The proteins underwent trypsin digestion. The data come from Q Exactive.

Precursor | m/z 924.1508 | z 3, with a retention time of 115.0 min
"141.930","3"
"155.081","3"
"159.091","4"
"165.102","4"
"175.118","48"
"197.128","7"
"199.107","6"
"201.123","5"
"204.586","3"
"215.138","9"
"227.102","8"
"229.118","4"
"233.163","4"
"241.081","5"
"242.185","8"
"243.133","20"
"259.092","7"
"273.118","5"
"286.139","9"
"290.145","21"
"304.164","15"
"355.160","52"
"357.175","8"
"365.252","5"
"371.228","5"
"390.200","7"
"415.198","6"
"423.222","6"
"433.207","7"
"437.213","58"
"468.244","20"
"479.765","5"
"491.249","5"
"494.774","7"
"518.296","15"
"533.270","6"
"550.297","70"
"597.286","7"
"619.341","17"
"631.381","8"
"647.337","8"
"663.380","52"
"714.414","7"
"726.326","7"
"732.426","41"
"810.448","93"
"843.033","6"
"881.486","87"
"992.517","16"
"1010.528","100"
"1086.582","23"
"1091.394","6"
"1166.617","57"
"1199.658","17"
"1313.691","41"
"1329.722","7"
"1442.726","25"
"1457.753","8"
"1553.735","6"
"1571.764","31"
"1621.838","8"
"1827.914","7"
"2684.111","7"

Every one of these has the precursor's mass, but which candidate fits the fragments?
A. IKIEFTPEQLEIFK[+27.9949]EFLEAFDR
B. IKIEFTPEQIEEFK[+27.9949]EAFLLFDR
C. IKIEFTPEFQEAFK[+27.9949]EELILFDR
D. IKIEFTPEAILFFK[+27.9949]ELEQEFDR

B, IKIEFTPEQIEEFK[+27.9949]EAFLLFDR. Matched fragment ions of the b and y series: 11 for A, 19 for B, 9 for C and 7 for D.

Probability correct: 0.90
Labelled peaks: {"175.118": "y1", "199.107": "internal-TP", "215.138": "internal-IE-CO", "227.102": "internal-PE", "241.081": "internal-EE-H2O", "242.185": "b2", "243.133": "internal-IE", "259.092": "internal-EE", "273.118": "y2-NH3", "286.139": "internal-K[+27.9949]E", "290.145": "y2", "304.164": "internal-FK[+27.9949]", "355.160": "internal-PEQ", "357.175": "internal-K[+27.9949]EA", "371.228": "internal-KIE", "390.200": "internal-IEF", "415.198": "internal-EFK[+27.9949]-H2O", "433.207": "internal-EFK[+27.9949]", "437.213": "y3", "468.244": "internal-PEQI", "479.765": "b8(2+)", "491.249": "internal-IEFT", "518.296": "internal-KIEF", "533.270": "y4-NH3", "550.297": "y4", "597.286": "internal-PEQIE", "631.381": "b5", "663.380": "y5", "714.414": "b6-H2O", "726.326": "internal-PEQIEE", "732.426": "b6", "810.448": "y6", "881.486": "y7", "992.517": "y8-H2O", "1010.528": "y8", "1086.582": "b9", "1166.617": "y9", "1199.658": "b10", "1313.691": "y10", "1442.726": "y11", "1457.753": "b12", "1571.764": "y12"}